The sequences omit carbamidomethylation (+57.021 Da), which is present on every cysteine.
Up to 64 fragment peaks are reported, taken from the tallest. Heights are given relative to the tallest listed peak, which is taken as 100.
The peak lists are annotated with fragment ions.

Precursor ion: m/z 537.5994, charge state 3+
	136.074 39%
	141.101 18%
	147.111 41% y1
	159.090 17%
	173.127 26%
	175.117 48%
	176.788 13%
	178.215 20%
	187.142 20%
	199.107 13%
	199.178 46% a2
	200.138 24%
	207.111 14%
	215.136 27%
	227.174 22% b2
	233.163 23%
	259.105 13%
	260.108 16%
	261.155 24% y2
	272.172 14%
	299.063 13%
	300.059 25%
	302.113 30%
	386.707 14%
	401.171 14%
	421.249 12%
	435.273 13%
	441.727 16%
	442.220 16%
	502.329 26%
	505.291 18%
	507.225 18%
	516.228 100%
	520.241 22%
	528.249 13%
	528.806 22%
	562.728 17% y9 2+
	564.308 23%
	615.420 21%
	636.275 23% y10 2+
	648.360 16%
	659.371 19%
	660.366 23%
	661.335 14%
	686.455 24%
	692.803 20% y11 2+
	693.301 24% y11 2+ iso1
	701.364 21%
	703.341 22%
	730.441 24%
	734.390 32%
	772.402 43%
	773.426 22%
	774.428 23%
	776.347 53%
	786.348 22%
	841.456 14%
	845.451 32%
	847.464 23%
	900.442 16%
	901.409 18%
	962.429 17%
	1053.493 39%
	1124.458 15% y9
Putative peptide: ILLFGCEKEEMNK
Estimated confidence: 90%
Modifications: only the fixed ones
Share of listed intensity explained: 15%
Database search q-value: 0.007
Protein's organism: Homo sapiens
Neutral mass: 1609.776 Da
Order not fixed by the main ion series: G5-M11

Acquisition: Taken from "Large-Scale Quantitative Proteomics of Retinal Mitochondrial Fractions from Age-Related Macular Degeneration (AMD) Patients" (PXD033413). Species: Homo sapiens. Experimental condition: material: retinal pigment epithelium, organelle-enriched fraction; clinical group: early AMD (Minnesota Grading System stage 2). Proteolytic enzyme: trypsin. Instrument: Orbitrap Fusion Lumos.